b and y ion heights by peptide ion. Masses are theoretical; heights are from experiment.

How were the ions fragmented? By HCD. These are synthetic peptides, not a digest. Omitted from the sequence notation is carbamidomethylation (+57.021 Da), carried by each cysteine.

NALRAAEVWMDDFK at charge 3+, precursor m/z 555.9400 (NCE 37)
147.113 34 y1
186.087 7 b2
294.181 54 y2
299.171 3 b3
299.177 3 b6(2+)
409.208 23 y3
455.272 6 b4
524.235 23 y4
526.310 5 b5
597.347 9 b6
655.276 42 y5
726.389 100 b7
740.866 6 y12(2+)
825.458 27 b8
841.355 28 y6
1011.537 4 b9

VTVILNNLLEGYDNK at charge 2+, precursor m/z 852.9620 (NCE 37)
147.113 23 y1
201.123 100 b2
261.156 69 y2
300.192 33 b3
376.183 52 y3
413.276 18 b4
539.246 24 y4
596.267 89 y5
725.310 45 y6
838.394 47 y7
951.478 17 y8
1065.521 13 y9
1179.564 22 y10
1292.648 12 y11

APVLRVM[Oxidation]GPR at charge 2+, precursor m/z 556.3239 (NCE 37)
169.097 100 b2
175.119 90 y1
268.166 52 b3
272.172 22 y2
329.193 40 y3
366.203 4 y6(2+)
381.250 16 b4
422.745 5 y7(2+)
469.268 6 b9(2+)
520.805 9 y9(2+)
537.351 36 b5
575.297 17 y5
636.419 12 b6
783.455 7 b7
840.476 7 b8

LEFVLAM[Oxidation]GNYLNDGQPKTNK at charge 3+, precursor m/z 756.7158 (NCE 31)
147.113 8 y1
243.134 100 b2
261.156 12 y2
294.179 2 y5(2+)
362.203 18 y3
386.719 3 y7(2+)
390.202 51 b3
489.271 16 b4
501.254 3 y9(2+)
557.796 2 y10(2+)
587.351 61 y5
639.328 3 y11(2+)
673.392 2 b6
696.349 4 y12(2+)
715.410 2 y6
724.860 12 y13(2+)
772.431 20 y7
798.378 14 y14(2+)
820.427 2 b7
833.896 26 y15(2+)
877.449 2 b8
887.458 10 y8
890.438 29 y16(2+)
939.973 8 y17(2+)
991.492 2 b9
1001.501 17 y9
1013.507 10 y18(2+)
1114.585 12 y10
1277.648 5 y11
1391.691 2 y12
1448.713 6 y13
1666.785 1 y15

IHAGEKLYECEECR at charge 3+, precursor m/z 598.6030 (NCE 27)
175.119 2 y1
251.150 46 b2
318.677 1 b6(2+)
322.187 10 b3
335.150 8 y2
375.219 2 b7(2+)
377.136 2 y5(2+)
379.209 1 b4
441.658 1 y6(2+)
456.751 2 b8(2+)
464.192 4 y3
508.251 2 b5
521.272 2 b9(2+)
523.189 3 y7(2+)
579.731 1 y8(2+)
593.235 7 y4
601.287 1 b10(2+)
636.346 3 b6
643.779 5 y9(2+)
665.808 1 b11(2+)
708.300 2 y10(2+)
730.330 2 b12(2+)
736.811 19 y11(2+)
749.430 2 b7
753.265 14 y5
772.329 100 y12(2+)
840.859 5 y13(2+)
882.308 12 y6
912.494 1 b8
1041.536 1 b9
1045.371 14 y7
1158.455 5 y8
1286.550 1 y9

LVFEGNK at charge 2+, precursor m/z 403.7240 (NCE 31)
147.113 11 y1
213.160 23 b2
261.156 13 y2
297.648 2 y5(2+)
318.177 56 y3
447.220 25 y4
594.288 100 y5
693.357 21 y6

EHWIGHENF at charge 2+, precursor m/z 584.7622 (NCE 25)
166.086 68 y1
267.109 73 b2
280.129 20 y2
445.201 14 b7(2+)
453.188 29 b3
502.223 45 b8(2+)
520.241 31 y8(2+)
566.272 27 b4
603.252 30 y5
716.336 40 y6
902.416 100 y7

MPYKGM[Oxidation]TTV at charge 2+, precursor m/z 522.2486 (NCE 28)
118.086 12 y1
219.134 20 y2
229.101 9 b2
320.182 3 y3
392.164 8 b3
413.185 5 b7(2+)
456.728 100 y8(2+)
463.709 14 b8(2+)
520.259 3 b4
652.333 12 y6
724.316 7 b6
815.397 37 y7
825.363 17 b7
912.450 100 y8
926.411 11 b8

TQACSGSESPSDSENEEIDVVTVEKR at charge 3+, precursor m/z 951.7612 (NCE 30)
175.119 28 y1
230.114 100 b2
301.151 52 b3
303.214 28 y2
432.257 22 y3
632.373 49 y5
731.441 39 y6
821.309 6 b8
823.915 7 y14(2+)
830.509 36 y7
881.429 9 y15(2+)
945.536 41 y8
973.471 62 y17(2+)
1016.987 29 y18(2+)
1058.620 23 y9
1125.024 8 y20(2+)
1153.535 26 y21(2+)
1187.663 24 y10
1197.051 35 y22(2+)
1277.067 20 y23(2+)
1312.585 42 y24(2+)
1430.749 10 y12

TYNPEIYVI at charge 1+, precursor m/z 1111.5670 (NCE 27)
265.118 51 b2
379.161 86 b3
605.257 78 b5
718.341 100 b6
733.413 60 y6
881.404 85 b7

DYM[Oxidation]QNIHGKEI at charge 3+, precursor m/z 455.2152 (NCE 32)
132.102 51 y1
261.145 12 y2
279.098 63 b2
292.164 23 y5(2+)
348.706 8 y6(2+)
389.239 17 y3
405.727 16 y7(2+)
426.133 19 b3
446.261 63 y4
469.756 33 y8(2+)
543.274 100 y9(2+)
583.320 79 y5
668.234 2 b5
696.404 12 y6
810.447 22 y7
938.505 4 y8

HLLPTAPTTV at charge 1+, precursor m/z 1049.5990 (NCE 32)
219.134 7 y2
251.150 78 b2
320.182 3 y3
364.234 86 b3
417.234 98 y4
488.271 23 y5
562.335 10 b5
633.372 58 b6
686.372 100 y7
799.456 39 y8
932.520 6 b9